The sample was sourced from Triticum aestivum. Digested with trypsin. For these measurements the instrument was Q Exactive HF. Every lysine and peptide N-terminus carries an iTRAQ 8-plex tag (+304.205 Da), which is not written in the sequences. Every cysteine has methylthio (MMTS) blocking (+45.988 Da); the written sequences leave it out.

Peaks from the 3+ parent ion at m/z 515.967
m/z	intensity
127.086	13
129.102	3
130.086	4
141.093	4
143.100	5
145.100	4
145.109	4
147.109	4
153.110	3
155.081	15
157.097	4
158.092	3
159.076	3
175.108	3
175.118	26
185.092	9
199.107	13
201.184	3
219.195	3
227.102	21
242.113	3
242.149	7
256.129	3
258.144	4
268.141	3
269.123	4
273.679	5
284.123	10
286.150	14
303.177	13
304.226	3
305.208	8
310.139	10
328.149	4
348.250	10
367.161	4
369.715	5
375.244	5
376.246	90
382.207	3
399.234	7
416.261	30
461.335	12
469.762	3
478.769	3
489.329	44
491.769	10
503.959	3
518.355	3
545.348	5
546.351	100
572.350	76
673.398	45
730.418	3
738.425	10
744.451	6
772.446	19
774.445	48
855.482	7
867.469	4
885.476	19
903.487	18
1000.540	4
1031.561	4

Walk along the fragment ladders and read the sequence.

The precursor at m/z 515.967, charge 3+, has a neutral mass of 1544.879 Da.

y ions, from the C-terminus, starting at water plus a proton (19.018):
y1 175.118: +156.100 = R
y2 303.177: +128.059 = Q
y3 416.261: +113.084 = L/I
y ion 572.350: +156.089 = a gap that could be R, or G + V
y ion 673.398: +101.048 = T
y ion 774.445: +101.047 = T
y ion 903.487: +129.042 = E
y ion 1000.540: +97.053 = P
The whole peptide (MH+) lies 545.35 above the last y ion, matching a gap that could be L/I + Q, after taking off the terminal +304.21

In the b series, reading runs from the N-terminus and begins at a proton (1.007):
b1 376.246: +375.239 = A with the terminal +304.21
b2 489.329: +113.083 = L/I
b3 546.351: +57.022 = G
b5 772.446: +226.095 = a gap that could be E + P
b ion 1031.561: +259.115 = a gap that could be M + Q

The complement of y 572.350 lies 57.02 from b 1031.561: G
The complement of y 416.261 lies 99.07 from b 1031.561: V

The peptide assignment is ALGPETTGVIQR, for which the calculated mass is 1544.883 Da. Note that the steps do not separate L from I.

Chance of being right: 99%
Assigned peaks:
internal GP-CO: 127.086
internal GV-CO: 129.102
internal GP: 155.081
internal GV: 157.097
y1-NH3: 158.092
internal TG: 159.076
y1: 175.118
internal PE-CO: 199.107
internal PE: 227.102
internal IQ: 242.149
internal TGV: 258.144
internal GPE: 284.123
y2-NH3: 286.150
y2: 303.177
internal PET-H2O: 310.139
internal PET: 328.149
a1: 348.250
b1: 376.246
y3-NH3: 399.234
y3: 416.261
a2: 461.335
b2: 489.329
y9-H2O++: 491.769
a3: 518.355
b3: 546.351
y5: 572.350
y6: 673.398
a5: 744.451
b5: 772.446
y7: 774.445
b6-H2O: 855.482
y8-H2O: 885.476
y8: 903.487
y9: 1000.540
b8: 1031.561